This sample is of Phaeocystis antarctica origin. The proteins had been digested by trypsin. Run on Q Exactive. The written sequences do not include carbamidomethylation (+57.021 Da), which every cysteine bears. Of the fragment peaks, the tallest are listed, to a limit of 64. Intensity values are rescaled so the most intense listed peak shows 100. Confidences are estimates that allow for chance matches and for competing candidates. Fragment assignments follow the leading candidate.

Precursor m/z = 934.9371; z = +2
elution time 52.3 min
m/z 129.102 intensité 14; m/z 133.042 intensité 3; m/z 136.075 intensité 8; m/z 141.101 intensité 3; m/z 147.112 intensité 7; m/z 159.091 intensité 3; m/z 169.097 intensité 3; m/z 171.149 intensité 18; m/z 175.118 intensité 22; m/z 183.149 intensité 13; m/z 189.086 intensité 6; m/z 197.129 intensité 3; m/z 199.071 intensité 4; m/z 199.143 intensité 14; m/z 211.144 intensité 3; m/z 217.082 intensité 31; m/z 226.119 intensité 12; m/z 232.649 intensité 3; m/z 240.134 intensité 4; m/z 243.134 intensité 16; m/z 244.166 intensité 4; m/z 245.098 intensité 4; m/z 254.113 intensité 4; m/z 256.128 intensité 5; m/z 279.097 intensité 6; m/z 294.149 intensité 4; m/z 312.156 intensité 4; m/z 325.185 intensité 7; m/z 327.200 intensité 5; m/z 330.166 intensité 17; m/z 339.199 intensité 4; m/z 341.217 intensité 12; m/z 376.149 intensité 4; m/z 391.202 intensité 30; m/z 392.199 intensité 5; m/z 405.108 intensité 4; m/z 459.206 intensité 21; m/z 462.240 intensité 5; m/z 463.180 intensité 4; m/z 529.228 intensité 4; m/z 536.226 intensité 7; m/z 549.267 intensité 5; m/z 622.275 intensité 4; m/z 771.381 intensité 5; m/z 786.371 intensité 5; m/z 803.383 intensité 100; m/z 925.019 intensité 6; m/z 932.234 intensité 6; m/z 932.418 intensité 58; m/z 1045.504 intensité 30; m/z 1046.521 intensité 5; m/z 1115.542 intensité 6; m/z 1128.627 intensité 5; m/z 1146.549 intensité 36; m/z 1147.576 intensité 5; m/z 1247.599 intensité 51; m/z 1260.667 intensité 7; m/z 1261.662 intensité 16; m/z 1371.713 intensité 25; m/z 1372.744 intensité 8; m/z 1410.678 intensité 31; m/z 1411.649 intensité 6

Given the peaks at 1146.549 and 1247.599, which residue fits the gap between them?
Delta = 101.050; match: threonine (T) (residue mass 101.048).

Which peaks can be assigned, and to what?
imm. C(cam): 133.042
imm. Y: 136.075
int(PA-28): 141.101
int(PA): 169.097
y1: 175.118
a2: 189.086
b2-18: 199.071
b2: 217.082
int(EI): 243.134
b3-18: 312.156
b3: 330.166
b4: 459.206
y4: 536.226
b5: 622.275
y7: 803.383
y8: 932.418
y9: 1045.504
y10: 1146.549
y11: 1247.599
y12: 1410.678

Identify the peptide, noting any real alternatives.
* SEIEYTTIEPAVNSCR [99%]

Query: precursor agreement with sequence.
The error is -1.4 ppm, given a calculated m/z of 934.9384.

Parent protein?
Actin-related protein 2/3 complex subunit 4 (PANT1444_LOCUS5463, A0A7S0E910), residues 64 to 79.

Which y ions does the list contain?
y1, y4, y7, y8, y9, y10, y11 and y12.

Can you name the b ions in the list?
b2, b3, b4 and b5.